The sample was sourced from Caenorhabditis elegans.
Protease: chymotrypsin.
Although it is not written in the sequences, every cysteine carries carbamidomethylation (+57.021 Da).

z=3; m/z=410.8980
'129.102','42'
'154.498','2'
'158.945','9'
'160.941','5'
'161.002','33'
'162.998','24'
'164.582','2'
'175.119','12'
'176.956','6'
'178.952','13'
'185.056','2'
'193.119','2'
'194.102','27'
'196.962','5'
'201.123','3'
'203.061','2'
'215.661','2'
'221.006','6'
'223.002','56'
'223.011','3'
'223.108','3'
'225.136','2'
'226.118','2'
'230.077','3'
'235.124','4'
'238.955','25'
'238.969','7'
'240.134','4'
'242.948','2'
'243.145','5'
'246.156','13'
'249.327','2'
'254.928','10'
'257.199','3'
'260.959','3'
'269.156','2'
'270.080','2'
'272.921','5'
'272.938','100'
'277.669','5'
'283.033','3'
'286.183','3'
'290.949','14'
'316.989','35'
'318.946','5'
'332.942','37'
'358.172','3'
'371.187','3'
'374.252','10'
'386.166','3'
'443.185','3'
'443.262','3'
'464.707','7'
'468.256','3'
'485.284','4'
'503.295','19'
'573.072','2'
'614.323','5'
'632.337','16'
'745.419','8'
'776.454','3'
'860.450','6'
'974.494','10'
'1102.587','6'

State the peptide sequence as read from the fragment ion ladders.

The precursor, m/z 410.8980 with charge state 3+, has neutral mass 1229.672 Da.

Reading the y ions from the C-terminus, with water plus a proton (19.018) as the start:
y1 175.119: +156.101 = R
y2 246.156: +71.037 = A
y3 374.252: +128.096 = K
y4 503.295: +129.043 = E
y5 632.337: +129.042 = E
y6 745.419: +113.082 = L/I
y7 860.450: +115.031 = D
y8 974.494: +114.044 = N
y9 1102.587: +128.093 = K
Beyond the last y ion, up to the whole peptide (MH+): 128.09 = K

Peptide match KKNDLEEKAR; calc. mass 1229.673 Da. Note that the steps do not separate L from I.

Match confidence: very high, 99%
Peak identities: y(1)+ = 175.12 | y(2)+ = 246.16 | y(3)+ = 374.25 | y(4)+ = 503.30 | y(5)+ = 632.34 | y(6)+ = 745.42 | y(7)+ = 860.45 | y(8)+ = 974.49 | y(9)+ = 1102.59 | b(2)+ = 257.20 | b(2)++ = 129.10 | y(4)-H2O+ = 485.28 | y(4)-H2O++ = 243.15 | y(5)-H2O+ = 614.32 | b(4)-H2O+ = 468.26 | b(4)-NH3++ = 235.12 | internal-KND = 358.17